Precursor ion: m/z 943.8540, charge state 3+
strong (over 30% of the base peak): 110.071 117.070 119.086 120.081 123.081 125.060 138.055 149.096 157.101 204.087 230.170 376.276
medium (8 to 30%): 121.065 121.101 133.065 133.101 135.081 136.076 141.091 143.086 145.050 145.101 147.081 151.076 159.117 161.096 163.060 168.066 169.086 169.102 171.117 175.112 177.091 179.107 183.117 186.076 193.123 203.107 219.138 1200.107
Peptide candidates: {"[+229.1629]-MIIYRDLISHDELFSDIYK[+229.1629]": "60%"}
Precursor neutral mass: 2828.540 Da
Assigned peaks:
m/z 230.17: whole tag
m/z 376.28: y1
m/z 110.07: immonium H
m/z 120.08: immonium F
m/z 136.08: immonium Y

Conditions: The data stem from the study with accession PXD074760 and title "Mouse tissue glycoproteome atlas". Sampled organism(s): Mus musculus. Sample conditions: strain: C57BL/6N; material: small intestine; extract: glycopeptide enriched (ZIC-HILIC); sex: 5 male and 5 female mice plus pooled reference in one TMT set. The protease here was trypsin. MS2 spectra: HCD, acquired on Orbitrap Exploris 240.